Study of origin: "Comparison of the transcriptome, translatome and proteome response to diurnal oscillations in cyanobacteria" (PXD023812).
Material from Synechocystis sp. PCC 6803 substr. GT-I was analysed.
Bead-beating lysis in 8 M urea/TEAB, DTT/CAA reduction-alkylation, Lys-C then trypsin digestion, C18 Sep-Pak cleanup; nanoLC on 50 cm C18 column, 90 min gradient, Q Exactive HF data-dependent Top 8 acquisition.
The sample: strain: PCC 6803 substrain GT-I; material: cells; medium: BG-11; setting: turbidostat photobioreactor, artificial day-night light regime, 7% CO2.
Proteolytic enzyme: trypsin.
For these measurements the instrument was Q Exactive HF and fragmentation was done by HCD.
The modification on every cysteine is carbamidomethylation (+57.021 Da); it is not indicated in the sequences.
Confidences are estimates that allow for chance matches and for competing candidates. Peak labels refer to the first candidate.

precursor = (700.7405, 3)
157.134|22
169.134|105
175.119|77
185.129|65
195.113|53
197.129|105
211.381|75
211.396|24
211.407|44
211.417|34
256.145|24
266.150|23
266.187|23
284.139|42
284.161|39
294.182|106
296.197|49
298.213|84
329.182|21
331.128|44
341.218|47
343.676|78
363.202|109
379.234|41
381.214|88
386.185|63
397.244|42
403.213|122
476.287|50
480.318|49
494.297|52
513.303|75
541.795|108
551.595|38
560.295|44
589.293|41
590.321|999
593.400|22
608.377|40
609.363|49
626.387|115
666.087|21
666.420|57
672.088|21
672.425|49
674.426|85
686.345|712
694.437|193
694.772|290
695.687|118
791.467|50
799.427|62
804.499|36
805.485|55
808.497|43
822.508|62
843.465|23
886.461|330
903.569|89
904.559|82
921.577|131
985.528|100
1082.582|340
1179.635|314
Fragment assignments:
590.32	y10++
686.35	y5+
1082.58	y9+
886.46	y7+
1179.64	y10+
921.58	b9+
403.21	y3+
626.39	b6+
541.80	y9++
294.18	int. VPP
169.13	int. PV-CO
197.13	int. PV
985.53	y8+
903.57	b9-H2O+
381.21	int. PPVS
298.21	b3+
904.56	b9-NH3+
343.68	y5++
175.12	y1+
185.13	b2+
386.19	y3-NH3+
799.43	y6+
822.51	b8+
805.49	b8-NH3+
195.11	int. PP
494.30	int. PPVSL
609.36	b6-NH3+
296.20	int. PVV
341.22	int. ILN
397.24	int. TPVV
284.14	int. PW
589.29	y4+
608.38	b6-H2O+
284.16	int. PVS
804.50	b8-H2O+
256.15	int. PW-CO
266.15	int. PVS-H2O
157.13	a2+
329.18	int. LNT
Candidate sequences:
#1 LAILNTPVVPPVSLPWPMR (confidence 99%)
Modified residues: none
Molecular formula: C100H162N24O23S
Calculated monoisotopic mass: 2099.1965 Da
Error: +1.5 ppm
Intensity explained: 75%
Bonds covered: 13 of 18
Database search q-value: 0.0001
Source protein: Slr2053 protein (slr2053, P73096)
Protein's organism: Synechocystis sp.
Neutral mass: 2099.200 Da